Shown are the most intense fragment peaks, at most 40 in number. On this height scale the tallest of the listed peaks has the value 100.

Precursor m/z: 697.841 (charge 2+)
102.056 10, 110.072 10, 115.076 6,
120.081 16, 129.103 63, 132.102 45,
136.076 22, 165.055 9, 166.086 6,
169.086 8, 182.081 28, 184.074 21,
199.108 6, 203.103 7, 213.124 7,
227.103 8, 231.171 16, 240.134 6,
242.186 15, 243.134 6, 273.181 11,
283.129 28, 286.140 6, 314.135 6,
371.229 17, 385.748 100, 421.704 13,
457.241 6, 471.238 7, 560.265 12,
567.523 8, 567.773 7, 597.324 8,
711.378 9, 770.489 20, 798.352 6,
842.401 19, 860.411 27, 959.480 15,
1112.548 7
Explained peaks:
102.06 immonium E
136.08 immonium Y
182.08 y1
242.19 b2
283.13 y2
314.14 int(PTD)
371.23 b3
597.32 b5
798.35 y7
1112.55 b10
Peptide candidates:
  LKEPEPTDTTTY [highly likely]
Elemental formula: C61H95N13O24 | Theoretical neutral mass: 1393.6613 Da | Bond coverage: 5 of 11 | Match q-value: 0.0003 | Organism: Mus musculus | Precursor neutral mass: 1393.667 Da | Stretches of unproven order: L1-K2, P4-E5, P6-T10

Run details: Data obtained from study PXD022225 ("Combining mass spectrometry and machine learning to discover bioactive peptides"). The material is from Mus musculus. Sample conditions: material: brain; strain: C57BL/KS; genotype: Lepr db/+; health: lean control; time: age 15 weeks. Digestion protocol: none (no protease). The spectra were recorded with HCD fragmentation.